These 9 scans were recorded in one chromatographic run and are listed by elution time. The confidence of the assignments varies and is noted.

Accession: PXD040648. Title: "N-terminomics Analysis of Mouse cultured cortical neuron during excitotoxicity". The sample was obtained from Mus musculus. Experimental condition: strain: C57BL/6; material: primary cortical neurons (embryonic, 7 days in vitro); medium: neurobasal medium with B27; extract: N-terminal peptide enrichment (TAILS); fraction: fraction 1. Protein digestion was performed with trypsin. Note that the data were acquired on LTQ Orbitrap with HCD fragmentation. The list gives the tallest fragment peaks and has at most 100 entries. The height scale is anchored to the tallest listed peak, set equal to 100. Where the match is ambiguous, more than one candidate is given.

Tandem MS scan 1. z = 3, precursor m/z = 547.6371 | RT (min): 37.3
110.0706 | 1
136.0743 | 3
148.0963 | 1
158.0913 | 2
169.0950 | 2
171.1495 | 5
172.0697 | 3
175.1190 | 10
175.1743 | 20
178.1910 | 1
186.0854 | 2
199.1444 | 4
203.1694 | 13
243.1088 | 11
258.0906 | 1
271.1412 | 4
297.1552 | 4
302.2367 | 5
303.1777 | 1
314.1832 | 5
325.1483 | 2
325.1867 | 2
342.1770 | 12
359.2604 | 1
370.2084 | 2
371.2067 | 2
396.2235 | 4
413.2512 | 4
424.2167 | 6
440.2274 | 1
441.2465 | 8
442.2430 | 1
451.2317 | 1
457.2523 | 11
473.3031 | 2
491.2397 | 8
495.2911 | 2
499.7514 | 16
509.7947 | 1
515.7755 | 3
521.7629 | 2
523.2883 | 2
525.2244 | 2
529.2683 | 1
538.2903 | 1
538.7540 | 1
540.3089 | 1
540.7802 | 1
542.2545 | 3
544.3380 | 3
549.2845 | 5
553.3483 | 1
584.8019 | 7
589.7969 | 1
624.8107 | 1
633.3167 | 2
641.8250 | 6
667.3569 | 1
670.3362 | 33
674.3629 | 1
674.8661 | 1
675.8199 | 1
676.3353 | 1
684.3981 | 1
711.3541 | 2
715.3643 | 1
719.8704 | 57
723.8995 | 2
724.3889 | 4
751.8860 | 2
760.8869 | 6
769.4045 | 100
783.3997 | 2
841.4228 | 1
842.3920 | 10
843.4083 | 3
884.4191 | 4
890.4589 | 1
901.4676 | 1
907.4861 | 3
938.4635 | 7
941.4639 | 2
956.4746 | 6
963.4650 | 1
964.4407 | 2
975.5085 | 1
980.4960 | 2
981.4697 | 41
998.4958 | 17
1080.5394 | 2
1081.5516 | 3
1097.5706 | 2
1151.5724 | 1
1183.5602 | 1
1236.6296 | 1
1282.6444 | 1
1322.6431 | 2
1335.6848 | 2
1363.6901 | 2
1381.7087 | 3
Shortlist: {"(me2+4)-AVVGNAVPC(cam)GARPGGAR": "fairly confident, 90%"}
PTMs: a deuterated dimethyl label on the N-terminus and carbamidomethylation on C9
Chemical formula: C68H113[2H]4N25O20S
Calculated monoisotopic mass: 1639.8878 Da
Backbone bonds with an ion: 11 of 16
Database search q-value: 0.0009
Peaks accounted for: 158.0913 (y1-NH3), 171.1495 (internal-VV-CO), 172.0697 (internal-GN), 175.1190 (y1), 175.1743 (a2), 186.0854 (internal-NA), 199.1444 (internal-VV), 203.1694 (b2), 243.1088 (internal-GNA), 258.0906 (internal-PC(cam)), 271.1412 (internal-VGN), 302.2367 (b3), 303.1777 (y3), 342.1770 (internal-VGNA), 359.2604 (b4), 370.2084 (internal-VVGN), 371.2067 (y8(2+)), 440.2274 (y5-NH3), 457.2523 (y5), 473.3031 (b5), 491.2397 (y10-NH3(2+)), 499.7514 (y10(2+)), 542.2545 (internal-PC(cam)GAR), 544.3380 (b6), 549.2845 (y11(2+)), 584.8019 (y12(2+)), 633.3167 (y13-NH3(2+)), 641.8250 (y13(2+)), 667.3569 (y7-NH3), 670.3362 (y14(2+)), 711.3541 (y15-NH3(2+)), 719.8704 (y15(2+)), 724.3889 (y8-NH3), 760.8869 (y16-NH3(2+)), 769.4045 (y16(2+)), 884.4191 (y9-NH3), 981.4697 (y10-NH3), 998.4958 (y10), 1080.5394 (y11-NH3), 1081.5516 (y11-NH3 M+1), 1097.5706 (y11), 1151.5724 (y12-NH3), 1282.6444 (y13), 1322.6431 (y14-NH3)

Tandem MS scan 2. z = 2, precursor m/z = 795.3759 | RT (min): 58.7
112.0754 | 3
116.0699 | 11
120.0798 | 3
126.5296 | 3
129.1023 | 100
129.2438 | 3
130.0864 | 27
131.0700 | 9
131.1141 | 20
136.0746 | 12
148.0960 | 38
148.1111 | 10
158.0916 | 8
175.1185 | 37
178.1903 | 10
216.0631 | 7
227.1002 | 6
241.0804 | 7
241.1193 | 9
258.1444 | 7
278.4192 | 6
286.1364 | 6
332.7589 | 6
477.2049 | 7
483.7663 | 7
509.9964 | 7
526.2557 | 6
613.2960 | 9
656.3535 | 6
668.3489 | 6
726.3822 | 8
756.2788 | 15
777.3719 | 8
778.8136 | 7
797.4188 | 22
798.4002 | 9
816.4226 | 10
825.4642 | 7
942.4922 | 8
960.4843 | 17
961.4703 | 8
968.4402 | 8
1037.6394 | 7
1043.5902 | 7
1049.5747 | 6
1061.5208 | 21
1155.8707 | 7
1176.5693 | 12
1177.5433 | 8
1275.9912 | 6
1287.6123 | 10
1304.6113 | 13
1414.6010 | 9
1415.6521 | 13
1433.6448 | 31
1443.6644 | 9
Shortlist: {"(me2)-QEQDTYALSSYTR": "fairly confident, 90%"}
PTMs: dimethylation on the N-terminus
Chemical formula: C68H104N18O26
Calculated monoisotopic mass: 1588.7369 Da
Backbone bonds with an ion: 10 of 12
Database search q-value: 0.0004
Peaks accounted for: 129.1023 (a1), 136.0746 (Y immonium), 158.0916 (y1-NH3), 175.1185 (y1), 258.1444 (a2), 286.1364 (b2), 526.2557 (y4), 613.2960 (y5), 726.3822 (y6), 797.4188 (y7), 960.4843 (y8), 1061.5208 (y9), 1176.5693 (y10), 1304.6113 (y11), 1415.6521 (b12), 1433.6448 (y12)

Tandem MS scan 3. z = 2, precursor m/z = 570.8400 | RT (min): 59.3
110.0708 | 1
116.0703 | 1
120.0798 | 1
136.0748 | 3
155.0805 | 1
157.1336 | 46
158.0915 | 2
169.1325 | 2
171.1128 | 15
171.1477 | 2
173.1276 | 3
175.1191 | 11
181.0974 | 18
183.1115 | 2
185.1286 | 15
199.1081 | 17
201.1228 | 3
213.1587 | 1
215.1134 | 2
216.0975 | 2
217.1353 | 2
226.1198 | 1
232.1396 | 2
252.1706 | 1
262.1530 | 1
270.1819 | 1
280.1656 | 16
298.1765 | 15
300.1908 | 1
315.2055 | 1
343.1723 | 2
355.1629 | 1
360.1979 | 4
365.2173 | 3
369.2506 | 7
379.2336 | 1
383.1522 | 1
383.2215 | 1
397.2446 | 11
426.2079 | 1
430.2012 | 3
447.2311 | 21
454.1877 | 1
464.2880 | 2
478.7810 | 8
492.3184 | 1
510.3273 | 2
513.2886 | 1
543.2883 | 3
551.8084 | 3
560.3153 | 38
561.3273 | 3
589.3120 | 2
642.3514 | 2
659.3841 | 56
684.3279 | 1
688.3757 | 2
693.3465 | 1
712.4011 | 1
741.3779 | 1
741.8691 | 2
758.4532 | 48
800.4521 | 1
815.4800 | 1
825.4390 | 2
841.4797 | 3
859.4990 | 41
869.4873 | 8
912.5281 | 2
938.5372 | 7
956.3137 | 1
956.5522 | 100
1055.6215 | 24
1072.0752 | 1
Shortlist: {"(me2)-GVPTVVISQGR": "fairly confident, 90%"}
PTMs: dimethylation on the N-terminus
Chemical formula: C50H89N15O15
Calculated monoisotopic mass: 1139.6663 Da
Backbone bonds with an ion: 10 of 10
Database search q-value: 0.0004
Peaks accounted for: 157.1336 (a2), 158.0915 (y1-NH3), 171.1128 (internal-PT-CO), 173.1276 (internal-TV-CO), 175.1191 (y1), 181.0974 (internal-PT-H2O), 183.1115 (internal-TV-H2O), 185.1286 (b2), 199.1081 (internal-PT), 201.1228 (internal-TV), 213.1587 (internal-VI), 215.1134 (y2-NH3), 216.0975 (internal-SQ), 232.1396 (y2), 280.1656 (internal-VPT-H2O), 298.1765 (internal-VPT), 300.1908 (internal-TVV), 343.1723 (y3-NH3), 360.1979 (y3), 365.2173 (b4-H2O), 397.2446 (internal-VPTV), 430.2012 (y4-NH3), 447.2311 (y4), 464.2880 (b5-H2O), 478.7810 (y9(2+)), 510.3273 (internal-PTVVI), 543.2883 (y5-NH3), 560.3153 (y5), 642.3514 (y6-NH3), 659.3841 (y6), 758.4532 (y7), 859.4990 (y8), 938.5372 (y9-H2O), 956.5522 (y9), 1055.6215 (y10)

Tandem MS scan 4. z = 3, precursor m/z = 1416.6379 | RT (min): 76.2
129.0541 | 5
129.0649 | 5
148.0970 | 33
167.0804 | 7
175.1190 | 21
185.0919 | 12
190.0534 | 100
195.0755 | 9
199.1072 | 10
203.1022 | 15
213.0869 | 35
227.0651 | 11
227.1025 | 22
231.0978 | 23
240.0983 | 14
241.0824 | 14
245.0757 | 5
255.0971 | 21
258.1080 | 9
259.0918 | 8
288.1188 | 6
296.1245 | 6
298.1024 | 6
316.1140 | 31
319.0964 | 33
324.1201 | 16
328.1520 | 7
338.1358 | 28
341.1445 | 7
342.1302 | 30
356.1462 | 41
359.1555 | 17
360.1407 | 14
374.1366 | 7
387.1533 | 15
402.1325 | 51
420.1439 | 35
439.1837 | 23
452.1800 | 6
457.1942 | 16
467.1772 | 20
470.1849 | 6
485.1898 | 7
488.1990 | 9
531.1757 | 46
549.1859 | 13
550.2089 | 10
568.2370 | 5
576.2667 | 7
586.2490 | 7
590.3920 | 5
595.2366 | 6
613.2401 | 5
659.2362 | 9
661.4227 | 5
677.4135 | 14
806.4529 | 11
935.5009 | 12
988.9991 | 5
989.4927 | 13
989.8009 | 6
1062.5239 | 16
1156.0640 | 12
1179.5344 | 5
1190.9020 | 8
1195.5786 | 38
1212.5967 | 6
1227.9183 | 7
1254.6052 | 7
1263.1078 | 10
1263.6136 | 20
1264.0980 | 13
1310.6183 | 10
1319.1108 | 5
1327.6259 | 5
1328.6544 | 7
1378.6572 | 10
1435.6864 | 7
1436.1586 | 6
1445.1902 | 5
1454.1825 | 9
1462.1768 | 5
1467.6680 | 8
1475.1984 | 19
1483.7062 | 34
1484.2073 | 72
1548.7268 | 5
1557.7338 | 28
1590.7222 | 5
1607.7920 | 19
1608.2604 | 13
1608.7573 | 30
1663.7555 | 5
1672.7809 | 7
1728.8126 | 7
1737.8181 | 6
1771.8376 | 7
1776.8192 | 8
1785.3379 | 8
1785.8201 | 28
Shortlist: {"RMYTDIQEPMLN(deam)AAQEQFGGNPFATVGSSSTSGEGTQPSR": "doubtful, 20%", "MYSGNRSGDQGYWEDGAGAEGAAPAGTRSPAPLFSPTAYER": "doubtful, 15%", "RMYTDIQEPMLNAAQEQFGGN(deam)PFATVGSSSTSGEGTQPSR": "doubtful, 15%"}
Peaks accounted for under the best match: 175.1190 (y1), 1378.6572 (b11), 1548.7268 (y31-H2O(2+)), 1557.7338 (y31(2+)), 1590.7222 (y17-H2O), 1608.7573 (y17), 1737.8181 (y18-H2O)

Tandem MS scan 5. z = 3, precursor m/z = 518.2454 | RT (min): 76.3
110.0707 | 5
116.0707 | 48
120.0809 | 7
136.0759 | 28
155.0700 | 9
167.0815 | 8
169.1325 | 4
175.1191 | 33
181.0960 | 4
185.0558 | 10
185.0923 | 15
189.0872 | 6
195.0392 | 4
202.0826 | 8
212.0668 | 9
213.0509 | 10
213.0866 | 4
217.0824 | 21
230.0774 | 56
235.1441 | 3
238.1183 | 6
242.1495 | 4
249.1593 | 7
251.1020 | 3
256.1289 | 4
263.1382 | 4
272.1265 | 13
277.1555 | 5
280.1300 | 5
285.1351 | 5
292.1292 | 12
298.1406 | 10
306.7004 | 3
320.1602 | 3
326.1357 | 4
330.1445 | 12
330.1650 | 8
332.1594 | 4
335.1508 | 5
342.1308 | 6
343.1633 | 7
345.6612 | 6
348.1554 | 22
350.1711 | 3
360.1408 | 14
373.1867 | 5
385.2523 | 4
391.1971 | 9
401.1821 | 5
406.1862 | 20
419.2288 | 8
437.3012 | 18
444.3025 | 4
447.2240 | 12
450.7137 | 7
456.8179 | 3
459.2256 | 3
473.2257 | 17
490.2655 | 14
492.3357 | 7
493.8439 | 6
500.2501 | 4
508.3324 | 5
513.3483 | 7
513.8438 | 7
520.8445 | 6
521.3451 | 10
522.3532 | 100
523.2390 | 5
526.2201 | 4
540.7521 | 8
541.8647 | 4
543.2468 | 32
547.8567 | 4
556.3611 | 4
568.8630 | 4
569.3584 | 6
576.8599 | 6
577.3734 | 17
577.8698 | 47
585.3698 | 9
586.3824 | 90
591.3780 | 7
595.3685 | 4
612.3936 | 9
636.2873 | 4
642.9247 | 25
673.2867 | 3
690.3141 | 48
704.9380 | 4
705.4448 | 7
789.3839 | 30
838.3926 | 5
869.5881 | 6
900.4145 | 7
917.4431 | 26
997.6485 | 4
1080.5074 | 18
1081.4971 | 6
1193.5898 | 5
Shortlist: unknown

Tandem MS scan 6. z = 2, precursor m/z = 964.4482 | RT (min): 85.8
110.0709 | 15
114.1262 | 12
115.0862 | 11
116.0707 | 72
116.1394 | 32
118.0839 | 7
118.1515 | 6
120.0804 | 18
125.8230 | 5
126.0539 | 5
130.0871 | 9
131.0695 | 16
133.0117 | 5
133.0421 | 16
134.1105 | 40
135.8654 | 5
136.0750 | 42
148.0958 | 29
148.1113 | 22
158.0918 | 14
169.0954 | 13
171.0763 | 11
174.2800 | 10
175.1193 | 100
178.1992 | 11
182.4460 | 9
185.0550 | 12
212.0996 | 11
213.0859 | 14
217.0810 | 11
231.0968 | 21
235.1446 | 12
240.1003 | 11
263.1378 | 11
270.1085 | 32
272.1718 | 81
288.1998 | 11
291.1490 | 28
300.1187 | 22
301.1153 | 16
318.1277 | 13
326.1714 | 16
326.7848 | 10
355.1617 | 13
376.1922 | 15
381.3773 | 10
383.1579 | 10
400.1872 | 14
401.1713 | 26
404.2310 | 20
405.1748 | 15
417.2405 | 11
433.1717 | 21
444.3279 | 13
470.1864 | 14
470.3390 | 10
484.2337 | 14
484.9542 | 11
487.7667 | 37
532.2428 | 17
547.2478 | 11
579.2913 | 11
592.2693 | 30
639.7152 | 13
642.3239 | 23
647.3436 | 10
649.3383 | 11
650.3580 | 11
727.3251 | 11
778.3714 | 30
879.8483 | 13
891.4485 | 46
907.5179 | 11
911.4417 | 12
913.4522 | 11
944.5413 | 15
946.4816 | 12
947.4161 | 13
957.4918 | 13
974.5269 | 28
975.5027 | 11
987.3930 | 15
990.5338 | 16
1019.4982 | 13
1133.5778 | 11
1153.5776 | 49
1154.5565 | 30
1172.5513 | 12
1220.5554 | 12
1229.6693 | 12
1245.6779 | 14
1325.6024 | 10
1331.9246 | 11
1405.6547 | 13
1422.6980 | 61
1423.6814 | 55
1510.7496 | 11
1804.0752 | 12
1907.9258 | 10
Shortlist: {"(me2)-DSSTSPGDYVLSVSENSR": "fairly confident, 90%"}
PTMs: dimethylation on the N-terminus
Chemical formula: C79H126N22O34
Calculated monoisotopic mass: 1926.8807 Da
Backbone bonds with an ion: 11 of 17
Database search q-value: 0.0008
Peaks accounted for: 116.0707 (a1), 136.0750 (Y immonium), 158.0918 (y1-NH3), 175.1193 (y1), 213.0859 (b2-H2O), 231.0968 (b2), 270.1085 (internal-PGD), 300.1187 (b3-H2O), 318.1277 (b3), 376.1922 (y3), 401.1713 (b4-H2O), 433.1717 (internal-PGDY), 532.2428 (internal-PGDYV), 592.2693 (y5), 778.3714 (y7), 891.4485 (y8), 990.5338 (y9), 1153.5776 (y10), 1405.6547 (b14-H2O), 1422.6980 (y13), 1423.6814 (b14)

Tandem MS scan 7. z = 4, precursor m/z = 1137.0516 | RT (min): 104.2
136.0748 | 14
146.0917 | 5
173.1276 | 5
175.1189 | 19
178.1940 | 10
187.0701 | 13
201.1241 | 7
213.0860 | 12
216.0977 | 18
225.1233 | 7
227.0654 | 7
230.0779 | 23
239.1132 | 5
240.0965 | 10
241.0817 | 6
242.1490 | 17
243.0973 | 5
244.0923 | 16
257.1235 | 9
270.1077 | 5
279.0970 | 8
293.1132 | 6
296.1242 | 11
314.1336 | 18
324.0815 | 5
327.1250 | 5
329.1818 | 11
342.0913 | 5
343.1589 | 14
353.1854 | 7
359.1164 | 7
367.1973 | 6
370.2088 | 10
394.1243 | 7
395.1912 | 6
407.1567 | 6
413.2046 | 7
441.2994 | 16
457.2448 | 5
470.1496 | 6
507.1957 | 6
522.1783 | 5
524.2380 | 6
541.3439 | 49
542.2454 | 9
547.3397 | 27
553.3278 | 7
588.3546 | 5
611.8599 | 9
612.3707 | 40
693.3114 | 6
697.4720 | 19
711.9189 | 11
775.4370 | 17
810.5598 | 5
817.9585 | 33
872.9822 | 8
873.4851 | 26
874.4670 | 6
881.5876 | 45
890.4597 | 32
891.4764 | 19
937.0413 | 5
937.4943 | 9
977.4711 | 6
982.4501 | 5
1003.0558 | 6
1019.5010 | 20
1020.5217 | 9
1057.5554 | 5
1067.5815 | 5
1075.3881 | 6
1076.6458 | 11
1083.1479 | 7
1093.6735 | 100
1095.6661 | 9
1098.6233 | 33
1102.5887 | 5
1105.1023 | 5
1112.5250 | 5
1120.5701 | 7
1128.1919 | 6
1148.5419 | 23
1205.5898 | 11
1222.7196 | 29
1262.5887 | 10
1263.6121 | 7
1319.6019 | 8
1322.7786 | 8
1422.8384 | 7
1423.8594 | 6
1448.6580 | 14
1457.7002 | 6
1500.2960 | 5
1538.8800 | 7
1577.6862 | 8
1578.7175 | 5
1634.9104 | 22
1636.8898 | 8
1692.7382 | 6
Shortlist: {"DNILK(me2)YDEEGGGEEDQDYDLSQLQQPDTVEPDAIK(me2)PVGIR": "fairly confident, 85%"}
PTMs: dimethylation on K5 and dimethylation on K35
Chemical formula: C196H306N50O74
Calculated monoisotopic mass: 4544.1718 Da
Backbone bonds with an ion: 22 of 39
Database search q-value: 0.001
Peaks accounted for: 136.0748 (Y immonium), 173.1276 (internal-LS-CO), 175.1189 (y1), 187.0701 (internal-EG), 201.1241 (internal-LS), 213.0860 (internal-PD), 216.0977 (internal-SQ), 230.0779 (b2), 242.1490 (internal-QL), 244.0923 (internal-DQ), 257.1235 (internal-QQ), 279.0970 (internal-YD), 296.1242 (internal-PDT-H2O), 314.1336 (internal-PDT), 329.1818 (internal-LSQ), 343.1589 (b3), 359.1164 (internal-DQD), 370.2088 (internal-QLQ), 394.1243 (internal-DYD), 407.1567 (internal-QDY), 413.2046 (internal-PDTV), 441.2994 (y8(2+)), 541.3439 (y5), 542.2454 (internal-PDTVE), 547.3397 (y10(2+)), 611.8599 (y11(2+)), 612.3707 (b5), 697.4720 (y6), 711.9189 (y13(2+)), 775.4370 (b6), 810.5598 (y7), 817.9585 (y15(2+)), 872.9822 (y16-H2O(2+)), 873.4851 (y16-NH3(2+)), 881.5876 (y8), 890.4597 (b7), 937.4943 (y17-NH3(2+)), 1019.5010 (b8), 1076.6458 (y10-NH3), 1093.6735 (y10), 1148.5419 (b9), 1205.5898 (b10), 1222.7196 (y11), 1262.5887 (b11), 1319.6019 (b12), 1422.8384 (y13), 1448.6580 (b13), 1457.7002 (b39(3+)), 1577.6862 (b14), 1634.9104 (y15), 1692.7382 (b15)

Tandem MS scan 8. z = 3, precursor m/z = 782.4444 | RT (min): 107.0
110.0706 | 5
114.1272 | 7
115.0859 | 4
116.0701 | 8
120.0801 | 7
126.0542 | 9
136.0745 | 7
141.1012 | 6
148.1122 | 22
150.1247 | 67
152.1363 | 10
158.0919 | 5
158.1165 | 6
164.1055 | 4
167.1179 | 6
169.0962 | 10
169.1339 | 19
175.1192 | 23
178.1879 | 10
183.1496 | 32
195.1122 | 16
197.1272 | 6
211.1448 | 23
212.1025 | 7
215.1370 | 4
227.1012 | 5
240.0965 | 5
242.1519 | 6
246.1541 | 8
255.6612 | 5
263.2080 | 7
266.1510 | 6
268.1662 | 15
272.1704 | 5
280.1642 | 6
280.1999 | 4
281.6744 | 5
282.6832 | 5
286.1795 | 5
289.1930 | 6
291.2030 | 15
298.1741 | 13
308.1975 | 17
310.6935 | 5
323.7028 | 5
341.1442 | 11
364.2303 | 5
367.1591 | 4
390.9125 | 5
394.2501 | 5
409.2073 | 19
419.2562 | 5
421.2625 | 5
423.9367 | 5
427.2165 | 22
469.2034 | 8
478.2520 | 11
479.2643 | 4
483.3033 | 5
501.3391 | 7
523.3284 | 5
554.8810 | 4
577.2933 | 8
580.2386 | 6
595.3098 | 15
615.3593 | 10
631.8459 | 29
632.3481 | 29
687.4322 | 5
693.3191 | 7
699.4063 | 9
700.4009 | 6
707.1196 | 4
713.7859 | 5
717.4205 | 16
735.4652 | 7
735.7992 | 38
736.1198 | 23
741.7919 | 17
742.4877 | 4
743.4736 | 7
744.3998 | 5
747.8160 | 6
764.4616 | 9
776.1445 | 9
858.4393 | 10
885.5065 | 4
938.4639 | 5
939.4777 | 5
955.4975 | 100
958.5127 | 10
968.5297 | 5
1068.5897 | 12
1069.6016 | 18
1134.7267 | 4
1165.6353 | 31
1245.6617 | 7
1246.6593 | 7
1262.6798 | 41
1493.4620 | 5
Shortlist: {"(me2+4)-FIPLSEPAPVPPIPNEQQLAR": "tentative, 40%"}
Peaks accounted for: 120.0801 (F immonium), 152.1363 (a1), 158.0919 (y1-NH3), 175.1192 (y1), 246.1541 (y2), 266.1510 (internal-PAP), 268.1662 (internal-APV), 280.1642 (internal-PLS-H2O), 298.1741 (internal-PLS), 308.1975 (internal-PPI), 341.1442 (internal-PNE), 427.2165 (internal-PLSE), 469.2034 (internal-PNEQ), 478.2520 (y8(2+)), 595.3098 (internal-PLSEPA), 615.3593 (y5), 631.8459 (y11(2+)), 632.3481 (y11(2+) M+1), 744.3998 (y6), 858.4393 (y7), 938.4639 (y8-NH3), 955.4975 (y8), 1068.5897 (y9), 1165.6353 (y10), 1245.6617 (y11-NH3), 1246.6593 (y11-NH3 M+1), 1262.6798 (y11)

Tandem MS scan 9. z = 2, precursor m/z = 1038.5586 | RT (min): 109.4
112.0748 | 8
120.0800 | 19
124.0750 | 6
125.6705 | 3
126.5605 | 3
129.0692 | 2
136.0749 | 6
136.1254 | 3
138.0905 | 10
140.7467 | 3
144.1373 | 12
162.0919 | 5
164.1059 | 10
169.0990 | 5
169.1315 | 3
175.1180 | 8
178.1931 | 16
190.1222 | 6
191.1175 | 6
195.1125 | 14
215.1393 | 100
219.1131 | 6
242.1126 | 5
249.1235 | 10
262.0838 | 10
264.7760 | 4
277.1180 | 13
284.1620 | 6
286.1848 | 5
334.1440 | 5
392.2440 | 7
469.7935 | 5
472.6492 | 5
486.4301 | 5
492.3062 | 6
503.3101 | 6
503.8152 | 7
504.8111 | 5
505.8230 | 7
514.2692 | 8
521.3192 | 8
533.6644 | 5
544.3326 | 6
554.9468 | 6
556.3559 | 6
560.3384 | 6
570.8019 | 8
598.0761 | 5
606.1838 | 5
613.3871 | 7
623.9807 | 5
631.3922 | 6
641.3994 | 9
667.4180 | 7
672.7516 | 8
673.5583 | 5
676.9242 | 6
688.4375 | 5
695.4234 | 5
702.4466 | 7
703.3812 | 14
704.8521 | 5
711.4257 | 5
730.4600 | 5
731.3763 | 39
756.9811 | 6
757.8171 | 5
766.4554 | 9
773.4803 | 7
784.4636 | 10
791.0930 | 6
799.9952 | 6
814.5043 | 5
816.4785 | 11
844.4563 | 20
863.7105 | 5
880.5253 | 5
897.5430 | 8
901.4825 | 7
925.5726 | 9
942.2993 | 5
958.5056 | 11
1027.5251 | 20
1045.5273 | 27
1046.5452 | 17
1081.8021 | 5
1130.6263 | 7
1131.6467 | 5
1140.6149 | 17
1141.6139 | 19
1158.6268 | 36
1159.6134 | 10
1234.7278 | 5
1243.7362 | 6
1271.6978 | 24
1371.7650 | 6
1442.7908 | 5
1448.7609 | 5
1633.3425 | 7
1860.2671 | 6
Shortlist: {"TC(cam)IAE(me)K(me)LGGSLIVAFEGSPV": "tentative, 40%"}
Peaks accounted for: 120.0800 (F immonium), 191.1175 (internal-AF-CO), 215.1393 (y2), 219.1131 (internal-AF), 242.1126 (internal-GSP), 249.1235 (internal-FE-CO), 262.0838 (b2), 277.1180 (internal-FE), 284.1620 (y3-H2O), 514.2692 (b10-H2O(2+)), 570.8019 (b11-H2O(2+)), 703.3812 (a6), 731.3763 (b6), 844.4563 (b7), 901.4825 (b8), 958.5056 (b9), 1027.5251 (b10-H2O), 1045.5273 (b10), 1130.6263 (a11), 1140.6149 (b11-H2O), 1141.6139 (b11-NH3), 1158.6268 (b11), 1271.6978 (b12)